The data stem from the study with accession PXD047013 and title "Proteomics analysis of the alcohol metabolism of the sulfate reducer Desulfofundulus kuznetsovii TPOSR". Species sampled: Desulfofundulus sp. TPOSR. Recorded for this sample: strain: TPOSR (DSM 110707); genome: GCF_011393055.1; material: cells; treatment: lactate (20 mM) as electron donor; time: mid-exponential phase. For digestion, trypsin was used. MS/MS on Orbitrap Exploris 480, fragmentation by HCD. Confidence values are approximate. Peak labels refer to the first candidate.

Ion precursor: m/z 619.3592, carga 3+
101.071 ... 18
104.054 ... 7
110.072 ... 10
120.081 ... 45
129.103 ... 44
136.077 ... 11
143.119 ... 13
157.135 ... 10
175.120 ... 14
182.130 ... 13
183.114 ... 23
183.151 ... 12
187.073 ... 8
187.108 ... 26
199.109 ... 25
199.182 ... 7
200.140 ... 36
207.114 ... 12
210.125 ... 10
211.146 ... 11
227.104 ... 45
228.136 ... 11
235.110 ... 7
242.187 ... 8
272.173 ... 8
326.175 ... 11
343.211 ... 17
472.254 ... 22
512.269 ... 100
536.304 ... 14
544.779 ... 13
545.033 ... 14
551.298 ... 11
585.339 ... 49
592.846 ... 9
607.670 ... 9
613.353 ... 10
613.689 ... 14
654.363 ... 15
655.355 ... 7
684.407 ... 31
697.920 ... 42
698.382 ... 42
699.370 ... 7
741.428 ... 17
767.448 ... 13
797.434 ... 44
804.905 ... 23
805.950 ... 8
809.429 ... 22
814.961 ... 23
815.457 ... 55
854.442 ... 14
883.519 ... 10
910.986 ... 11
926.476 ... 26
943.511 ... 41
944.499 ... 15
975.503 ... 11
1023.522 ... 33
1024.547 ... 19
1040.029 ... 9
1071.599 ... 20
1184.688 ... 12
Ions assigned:
175.120	y1+
272.173	y2+
343.211	y3+
472.254	y4+
585.339	y5+
684.407	y6+
815.457	y7+
943.511	y8+
1071.599	y9+
536.304	y9++
1184.688	y10+
592.846	y10++
697.920	y12++
741.428	y13++
814.961	y14++
228.136	b2+
797.434	y7-H2O+
926.476	y8-NH3+
210.125	b2-H2O+
654.363	b6-H2O+
655.355	b6-NH3+
767.448	b7-H2O+
101.071	a1+
200.140	a2+
613.353	prec-H2O+++
613.689	prec-NH3+++
183.151	internal PI-CO
207.114	internal FS-CO
211.146	internal PI
235.110	internal FS
242.187	internal IK
104.054	immonium M
120.081	immonium F
Peptide call: QVFSPIIKQMVIEAPR
Chance of being right: 99%
Mods: none; Mass error: +9.0 ppm; Share of listed intensity explained: 52%; Protein match: Ferredoxin--NADP+ reductase (SAMN02745219_02205, A0A1M6I5J4); Order not shown by the fragments: Q1-V2, P5-I6